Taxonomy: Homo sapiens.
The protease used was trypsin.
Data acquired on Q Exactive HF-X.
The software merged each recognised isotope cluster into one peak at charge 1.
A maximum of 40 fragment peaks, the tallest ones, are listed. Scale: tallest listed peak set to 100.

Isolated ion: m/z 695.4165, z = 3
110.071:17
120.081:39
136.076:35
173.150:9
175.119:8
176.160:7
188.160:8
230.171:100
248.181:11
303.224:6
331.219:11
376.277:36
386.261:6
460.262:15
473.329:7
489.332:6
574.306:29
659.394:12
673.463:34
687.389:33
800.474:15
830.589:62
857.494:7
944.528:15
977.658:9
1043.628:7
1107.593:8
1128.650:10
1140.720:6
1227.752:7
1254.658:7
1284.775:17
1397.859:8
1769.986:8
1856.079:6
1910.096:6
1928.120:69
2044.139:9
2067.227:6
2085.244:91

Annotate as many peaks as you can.
376.277 = y1 | 830.589 = y3 | 977.658 = y4 | 489.332 = y4++ | 1140.720 = y5 | 1227.752 = y6 | 1284.775 = y7 | 1397.859 = y8 | 331.219 = b1 | 460.262 = b2 | 574.306 = b3 | 687.389 = b4 | 800.474 = b5 | 857.494 = b6 | 944.528 = b7 | 1107.593 = b8 | 1254.658 = b9 | 303.224 = a1 | 659.394 = a4 | 120.081 = imm. F | 136.076 = imm. Y | 230.171 = tag ion

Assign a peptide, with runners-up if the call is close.
[+229.1629]-TENLLGSYFPK[+229.1629]K[+229.1629]
Reliability: 99%

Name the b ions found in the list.
b1, b2, b3, b4, b5, b6, b7, b8 and b9.

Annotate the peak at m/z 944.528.
The ion observed at m/z 944.528 is b7. It represents the first 7 residues (TENLLGS), charge 1+.